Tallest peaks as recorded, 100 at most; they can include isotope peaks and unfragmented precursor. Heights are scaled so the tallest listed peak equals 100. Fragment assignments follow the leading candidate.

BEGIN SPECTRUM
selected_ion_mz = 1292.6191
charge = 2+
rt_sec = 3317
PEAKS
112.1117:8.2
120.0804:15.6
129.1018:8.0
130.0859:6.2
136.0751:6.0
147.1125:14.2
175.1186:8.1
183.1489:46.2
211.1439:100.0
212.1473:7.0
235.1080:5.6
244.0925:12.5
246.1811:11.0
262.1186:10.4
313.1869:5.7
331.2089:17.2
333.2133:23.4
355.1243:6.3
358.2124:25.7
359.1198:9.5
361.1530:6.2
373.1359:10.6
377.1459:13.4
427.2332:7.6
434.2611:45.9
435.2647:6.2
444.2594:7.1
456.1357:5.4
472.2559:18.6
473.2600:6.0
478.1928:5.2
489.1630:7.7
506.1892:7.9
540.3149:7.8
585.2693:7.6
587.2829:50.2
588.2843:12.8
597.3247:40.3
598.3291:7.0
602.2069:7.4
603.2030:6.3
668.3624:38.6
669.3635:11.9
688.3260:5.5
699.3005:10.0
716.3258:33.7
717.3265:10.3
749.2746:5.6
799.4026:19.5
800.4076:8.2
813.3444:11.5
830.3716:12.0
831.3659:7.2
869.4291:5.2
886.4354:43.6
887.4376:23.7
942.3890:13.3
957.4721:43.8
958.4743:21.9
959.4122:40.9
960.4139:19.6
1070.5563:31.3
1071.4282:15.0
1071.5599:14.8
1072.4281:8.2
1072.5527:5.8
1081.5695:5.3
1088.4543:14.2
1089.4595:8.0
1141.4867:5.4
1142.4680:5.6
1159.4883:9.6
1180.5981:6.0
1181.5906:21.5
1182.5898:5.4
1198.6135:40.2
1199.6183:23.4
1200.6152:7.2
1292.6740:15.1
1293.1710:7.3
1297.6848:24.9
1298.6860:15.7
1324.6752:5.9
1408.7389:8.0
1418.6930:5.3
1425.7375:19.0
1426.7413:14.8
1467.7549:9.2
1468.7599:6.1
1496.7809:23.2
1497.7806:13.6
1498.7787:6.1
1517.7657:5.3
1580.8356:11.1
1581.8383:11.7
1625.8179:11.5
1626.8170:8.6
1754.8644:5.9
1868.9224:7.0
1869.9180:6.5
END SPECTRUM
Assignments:
- b_2, 211.1439
- b_5, 587.2829
- a_2, 183.1489
- y_4, 434.2611
- y_9, 957.4721
- y_8, 886.4354
- b_8, 959.4122
- y_5, 597.3247
- y_11, 1198.6135
- y_6, 668.3624
- b_6, 716.3258
- y_10, 1070.5563
- b_3, 358.2124
- y_12, 1297.6848
- y_8+i, 887.4376
- y_11+i, 1199.6183
- y_3, 333.2133
- y_14, 1496.7809
- y_9+i, 958.4743
- y_11-NH3, 1181.5906
- b_8+i, 960.4139
- y_7, 799.4026
- y_13, 1425.7375
- b_4, 472.2559
- y_12+i, 1298.6860
- immonium F, 120.0804
- b_9-NH3, 1071.4282
- y_10+i, 1071.5599
- y_13+i, 1426.7413
- b_9, 1088.4543
- y_1, 147.1125
- y_14+i, 1497.7806
- FND internal, 377.1459
- b_8-NH3, 942.3890
- b_5+i, 588.2843
- EN internal, 244.0925
- b_7, 830.3716
- y_6+i, 669.3635
- b_7-NH3, 813.3444
- y_15, 1625.8179
- y_2, 246.1811
- ENE internal, 373.1359
- FN internal, 262.1186
- b_6+i, 717.3265
- b_6-NH3, 699.3005
- b_10, 1159.4883
- NDE internal, 359.1198
- y_15+i, 1626.8170
- b_9-NH3+i, 1072.4281
- a_1, 112.1117
- y_7+i, 800.4076
- b_9+i, 1089.4595
- y_1-H2O, 129.1018
- FNDE internal, 506.1892
- AQVQ internal, 427.2332
- y_11+2i, 1200.6152
- a_4, 444.2594
- y_5+i, 598.3291
- b_2+i, 212.1473
- y_17, 1868.9224
- y_17+i, 1869.9180
- ENE-H2O internal, 355.1243
- y_4+i, 435.2647
- ASMA internal, 361.1530
- y_1-NH3, 130.0859
- y_14+2i, 1498.7787
- immonium Y, 136.0751
- b_4+i, 473.2600
- y_11-H2O, 1180.5981
- y_16, 1754.8644
- QLA internal, 313.1869
- b_10-NH3, 1142.4680
- AY internal, 235.1080
- a_6, 688.3260
- y_11-NH3+i, 1182.5898
- b_10-H2O, 1141.4867
- y_16-NH3^2, 869.4291
Interpretation: [Delta:H(2)C(2)]-LAFNDENEEAQVQLASMAYTSVK
Conf.: low
Measured neutral mass: 2583.224 Da

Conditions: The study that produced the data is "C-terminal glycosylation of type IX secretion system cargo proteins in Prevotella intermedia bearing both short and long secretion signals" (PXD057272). In terms of species, the sample is from Prevotella intermedia ATCC 25611 = DSM 20706. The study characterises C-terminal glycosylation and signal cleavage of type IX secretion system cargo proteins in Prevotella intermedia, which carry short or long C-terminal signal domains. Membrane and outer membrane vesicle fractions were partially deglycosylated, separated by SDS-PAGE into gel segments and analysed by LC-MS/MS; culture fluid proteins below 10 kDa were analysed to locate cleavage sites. Experimental condition: strain: ATCC 25611; medium: brain-heart infusion and tryptic soy broth with hemin, vitamin K and cysteine; time: 24 h growth. Proteins were digested with trypsin. For these measurements the instrument was Orbitrap Fusion Lumos.